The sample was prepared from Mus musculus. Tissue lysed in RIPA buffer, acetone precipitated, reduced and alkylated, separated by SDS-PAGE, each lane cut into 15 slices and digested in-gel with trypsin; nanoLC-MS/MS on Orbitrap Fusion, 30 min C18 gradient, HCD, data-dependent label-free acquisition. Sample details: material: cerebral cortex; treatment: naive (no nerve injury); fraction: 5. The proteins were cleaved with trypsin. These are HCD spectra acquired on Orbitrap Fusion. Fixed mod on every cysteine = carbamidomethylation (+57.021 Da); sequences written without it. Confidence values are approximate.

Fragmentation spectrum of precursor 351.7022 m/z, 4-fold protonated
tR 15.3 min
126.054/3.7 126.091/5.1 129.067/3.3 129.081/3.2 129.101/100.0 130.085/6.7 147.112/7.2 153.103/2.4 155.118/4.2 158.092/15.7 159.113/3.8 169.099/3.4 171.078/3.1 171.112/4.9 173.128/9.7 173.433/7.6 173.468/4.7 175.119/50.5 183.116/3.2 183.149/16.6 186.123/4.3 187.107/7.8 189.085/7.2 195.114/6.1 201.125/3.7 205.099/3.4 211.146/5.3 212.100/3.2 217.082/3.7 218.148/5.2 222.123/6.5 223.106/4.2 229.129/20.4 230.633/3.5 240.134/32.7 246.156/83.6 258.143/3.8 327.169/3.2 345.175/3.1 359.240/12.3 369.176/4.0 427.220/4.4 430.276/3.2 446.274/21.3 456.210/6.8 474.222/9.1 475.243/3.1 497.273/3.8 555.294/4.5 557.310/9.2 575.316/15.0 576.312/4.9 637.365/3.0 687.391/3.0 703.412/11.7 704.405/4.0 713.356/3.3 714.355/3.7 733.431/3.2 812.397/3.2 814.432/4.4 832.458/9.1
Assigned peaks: {"y1 +R": 175.119, "y2 +A": 246.156, "y3 +I": 359.240, "y4 +S": 446.274, "y5 +E": 575.316, "y6 +K": 703.412, "y7 +E": 832.458, "y1-NH3": 158.092, "y2-NH3": 229.129, "y5-H2O": 557.310, "b2-NH3": 211.146, "b4-NH3": 427.220, "int(VS-CO)": 159.113, "int(VS-H2O)": 169.099, "int(SI-CO)": 173.128, "int(VS)": 187.107, "int(SE-CO)": 189.085, "int(SI)": 201.125, "int(SE)": 217.082, "int(EK-H2O)": 240.134, "int(EK)": 258.143, "int(SEK-H2O)": 327.169, "int(SEK)": 345.175, "int(SEKE)": 474.222}
ID: KVSEKEKESIAR
Confidence: confident
Other candidates: n/a
Mods: none
Molecular formula: C59H106N18O21
Theoretical neutral mass: 1402.7780 Da
Precursor mass error: +1.2 ppm
Share of listed intensity explained: 56%
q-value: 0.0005
From protein: Syntaxin-12 (Stx12, Q9ER00)
Position in protein: 123-134